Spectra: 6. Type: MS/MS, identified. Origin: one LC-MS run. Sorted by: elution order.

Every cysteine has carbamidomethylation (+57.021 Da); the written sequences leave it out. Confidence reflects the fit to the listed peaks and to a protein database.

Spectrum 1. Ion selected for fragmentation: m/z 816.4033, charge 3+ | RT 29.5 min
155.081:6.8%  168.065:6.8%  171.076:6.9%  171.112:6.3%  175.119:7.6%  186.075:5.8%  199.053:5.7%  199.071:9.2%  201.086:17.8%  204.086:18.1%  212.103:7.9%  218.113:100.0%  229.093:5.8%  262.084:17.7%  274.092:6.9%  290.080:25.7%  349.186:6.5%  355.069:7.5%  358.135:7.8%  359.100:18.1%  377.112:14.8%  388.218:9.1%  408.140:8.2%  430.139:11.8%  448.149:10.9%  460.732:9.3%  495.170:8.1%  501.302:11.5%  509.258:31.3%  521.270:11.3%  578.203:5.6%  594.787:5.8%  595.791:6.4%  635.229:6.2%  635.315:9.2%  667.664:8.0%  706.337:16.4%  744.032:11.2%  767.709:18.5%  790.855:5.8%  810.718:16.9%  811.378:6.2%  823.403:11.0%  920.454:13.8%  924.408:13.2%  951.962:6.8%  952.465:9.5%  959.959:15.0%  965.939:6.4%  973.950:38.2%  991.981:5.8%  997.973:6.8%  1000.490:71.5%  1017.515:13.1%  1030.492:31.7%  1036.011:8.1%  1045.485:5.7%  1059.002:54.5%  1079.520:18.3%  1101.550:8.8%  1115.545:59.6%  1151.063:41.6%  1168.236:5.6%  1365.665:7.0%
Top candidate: GGNEESTKTGNAGSRLACGVIGIAQ
Probability correct: 90%
Observed mass: 2446.188 Da
Peak assignments:
  218.113 y(2)
  388.218 y(4)
  501.302 y(5)
  229.093 b(3)
  358.135 b(4)
  924.408 b(19)^2
  973.950 b(20)^2
  1030.492 b(21)^2
  1059.002 b(22)^2
  1115.545 b(23)^2
  1151.063 b(24)^2
  201.086 y(2)-NH3
  1101.550 y(22)-NH3^2
  810.718 precursor-NH3^3
  171.112 int. IG

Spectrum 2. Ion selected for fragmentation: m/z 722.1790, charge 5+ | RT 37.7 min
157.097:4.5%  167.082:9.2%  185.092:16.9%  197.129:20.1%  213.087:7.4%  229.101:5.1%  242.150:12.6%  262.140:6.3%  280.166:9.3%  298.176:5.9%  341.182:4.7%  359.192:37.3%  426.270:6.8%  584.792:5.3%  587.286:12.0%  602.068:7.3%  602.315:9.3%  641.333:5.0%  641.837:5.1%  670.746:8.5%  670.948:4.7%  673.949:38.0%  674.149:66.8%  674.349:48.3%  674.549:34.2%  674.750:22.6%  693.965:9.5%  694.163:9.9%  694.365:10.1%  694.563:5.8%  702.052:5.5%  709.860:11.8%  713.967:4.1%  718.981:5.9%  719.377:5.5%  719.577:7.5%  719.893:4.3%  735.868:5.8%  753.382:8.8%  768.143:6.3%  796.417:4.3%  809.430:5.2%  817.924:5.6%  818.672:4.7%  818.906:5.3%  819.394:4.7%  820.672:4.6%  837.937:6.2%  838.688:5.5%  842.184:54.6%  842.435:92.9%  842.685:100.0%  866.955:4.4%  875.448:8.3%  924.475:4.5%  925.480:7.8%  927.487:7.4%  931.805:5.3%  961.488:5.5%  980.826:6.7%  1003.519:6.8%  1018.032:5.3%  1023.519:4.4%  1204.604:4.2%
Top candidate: AAVPSIKFCLDNGAKSVVLMSHLGRPDGVPMPDK
Probability correct: 90%
Observed mass: 3605.859 Da
Peak assignments:
  262.140 y(2)
  359.192 y(3)
  587.286 y(5)
  584.792 y(11)^2
  641.333 y(12)^2
  709.860 y(13)^2
  753.382 y(14)^2
  818.906 y(15)^2
  875.448 y(16)^2
  1018.032 y(19)^2
  931.805 y(26)^3
  980.826 y(27)^3
  1023.519 y(28)^3
  673.949 y(31)^5
  242.150 b(3)
  341.182 y(3)-H2O
  641.837 y(12)^2 13C
  674.149 y(31)^5 13C
  674.349 y(31)^5 13C2
  674.549 y(31)^5 13C3

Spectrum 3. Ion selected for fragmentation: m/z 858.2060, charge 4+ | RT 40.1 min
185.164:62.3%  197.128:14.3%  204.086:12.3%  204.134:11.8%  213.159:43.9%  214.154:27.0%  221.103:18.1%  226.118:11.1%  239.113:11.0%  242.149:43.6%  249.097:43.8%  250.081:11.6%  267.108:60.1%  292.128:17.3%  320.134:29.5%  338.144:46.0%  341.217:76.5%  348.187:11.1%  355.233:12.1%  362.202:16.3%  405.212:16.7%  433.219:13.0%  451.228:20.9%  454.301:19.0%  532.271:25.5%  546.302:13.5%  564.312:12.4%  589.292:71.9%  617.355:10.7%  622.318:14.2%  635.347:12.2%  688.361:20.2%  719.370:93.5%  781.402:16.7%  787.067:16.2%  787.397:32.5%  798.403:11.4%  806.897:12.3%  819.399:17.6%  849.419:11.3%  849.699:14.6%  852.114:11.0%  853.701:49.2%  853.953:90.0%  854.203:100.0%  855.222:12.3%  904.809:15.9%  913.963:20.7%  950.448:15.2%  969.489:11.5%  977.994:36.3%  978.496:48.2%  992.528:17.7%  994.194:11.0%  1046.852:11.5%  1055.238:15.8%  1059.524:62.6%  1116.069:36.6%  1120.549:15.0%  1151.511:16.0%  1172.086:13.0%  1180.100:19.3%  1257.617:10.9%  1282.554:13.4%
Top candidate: EHALLAYTLGVKQLIVGVNKMDSTEPPYSQK
Probability correct: 90%
Observed mass: 3428.795 Da
Peak assignments:
  362.202 y(3)
  622.318 y(5)
  719.370 y(6)
  1151.511 y(10)
  1282.554 y(11)
  1055.238 y(29)^3
  267.108 b(2)
  338.144 b(3)
  451.228 b(4)
  226.118 b(4)^2
  564.312 b(5)
  635.347 b(6)
  798.403 b(7)
  249.097 b(2)-H2O
  320.134 b(3)-H2O
  433.219 b(4)-H2O
  546.302 b(5)-H2O
  239.113 a(2)
  853.701 precursor-H2O^4
  853.953 precursor-NH3^4
  355.233 int. QLI
  454.301 int. QLIV
  854.203 precursor-NH3^4 13C

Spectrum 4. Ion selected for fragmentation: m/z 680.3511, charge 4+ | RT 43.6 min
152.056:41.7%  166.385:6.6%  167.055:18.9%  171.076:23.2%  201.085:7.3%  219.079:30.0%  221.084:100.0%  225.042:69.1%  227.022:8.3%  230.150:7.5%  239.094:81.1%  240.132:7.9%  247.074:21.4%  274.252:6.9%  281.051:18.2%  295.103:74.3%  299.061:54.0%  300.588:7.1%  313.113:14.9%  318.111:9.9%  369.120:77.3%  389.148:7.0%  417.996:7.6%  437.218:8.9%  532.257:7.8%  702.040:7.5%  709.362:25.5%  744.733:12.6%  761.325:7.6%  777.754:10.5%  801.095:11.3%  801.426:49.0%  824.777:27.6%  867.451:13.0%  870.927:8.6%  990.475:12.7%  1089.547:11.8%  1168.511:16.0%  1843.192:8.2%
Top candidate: DMAAVQRTLMALGSLAVTKNDGHYR
Probability correct: 90%
Observed mass: 2717.375 Da
Peak assignments:
  532.257 y(4)
  761.325 y(6)
  990.475 y(8)
  1089.547 y(9)
  709.362 y(13)^2
  801.426 y(15)^2
  801.095 y(22)^3
  824.777 y(23)^3
  247.074 b(2)
  318.111 b(3)
  389.148 b(4)
  437.218 b(8)^2
  219.079 a(2)

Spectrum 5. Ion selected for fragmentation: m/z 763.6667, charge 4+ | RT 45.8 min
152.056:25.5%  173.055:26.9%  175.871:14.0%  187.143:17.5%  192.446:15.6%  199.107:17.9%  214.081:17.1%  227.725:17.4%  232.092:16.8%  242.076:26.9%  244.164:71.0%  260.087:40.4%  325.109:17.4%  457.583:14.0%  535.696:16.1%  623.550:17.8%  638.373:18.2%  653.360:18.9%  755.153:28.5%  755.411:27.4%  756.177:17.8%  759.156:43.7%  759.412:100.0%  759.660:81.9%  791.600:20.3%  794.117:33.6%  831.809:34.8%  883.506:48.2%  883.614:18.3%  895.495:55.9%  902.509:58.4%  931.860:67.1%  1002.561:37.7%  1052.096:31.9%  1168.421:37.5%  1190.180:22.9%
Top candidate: DGSSGGVIYLVTITAAGVDHRVILGNELPK
Probability correct: 90%
Observed mass: 3050.638 Da
Peak assignments:
  244.164 y(2)
  638.373 y(11)^2
  895.495 y(17)^2
  1002.561 y(19)^2
  1052.096 y(20)^2
  883.506 y(25)^3
  902.509 y(26)^3
  173.055 b(2)
  260.087 b(3)
  242.076 b(3)-H2O
  232.092 a(3)
  759.156 precursor-H2O^4
  759.412 precursor-NH3^4
  759.660 precursor-NH3^4 13C

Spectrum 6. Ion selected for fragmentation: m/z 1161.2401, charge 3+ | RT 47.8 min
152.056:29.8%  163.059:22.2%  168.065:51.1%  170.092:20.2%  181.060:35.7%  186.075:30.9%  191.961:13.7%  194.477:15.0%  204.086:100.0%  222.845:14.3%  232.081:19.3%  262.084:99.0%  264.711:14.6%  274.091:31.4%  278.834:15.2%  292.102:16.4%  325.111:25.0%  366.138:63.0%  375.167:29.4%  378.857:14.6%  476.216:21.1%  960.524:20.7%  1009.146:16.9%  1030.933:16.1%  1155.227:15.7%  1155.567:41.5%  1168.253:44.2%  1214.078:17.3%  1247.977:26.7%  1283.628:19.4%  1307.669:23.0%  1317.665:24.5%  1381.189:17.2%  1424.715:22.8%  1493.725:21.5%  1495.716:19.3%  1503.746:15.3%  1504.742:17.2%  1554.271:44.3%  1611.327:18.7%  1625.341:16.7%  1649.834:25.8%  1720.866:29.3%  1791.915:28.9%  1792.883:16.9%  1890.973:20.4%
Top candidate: NM[Oxidation]ITGTSQADCAVLIVAAGVGEFEAGISKNGQTR
Probability correct: 90%
Observed mass: 3480.698 Da
Peak assignments:
  960.524 y(9)
  1307.669 y(12)
  1493.725 y(14)
  1649.834 y(16)
  1720.866 y(17)
  1791.915 y(18)
  1890.973 y(19)
  1381.189 y(27)^2
  1424.715 y(28)^2
  1503.746 y(30)^2
  1554.271 y(31)^2
  262.084 b(2)
  375.167 b(3)
  476.216 b(4)
  1155.227 precursor-H2O^3
  1155.567 precursor-NH3^3

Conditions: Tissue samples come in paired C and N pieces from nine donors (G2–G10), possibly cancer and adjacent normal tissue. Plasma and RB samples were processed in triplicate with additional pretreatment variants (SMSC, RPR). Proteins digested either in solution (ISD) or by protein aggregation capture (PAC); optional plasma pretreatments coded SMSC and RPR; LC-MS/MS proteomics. The digesting enzyme was trypsin. The fragments were produced by HCD.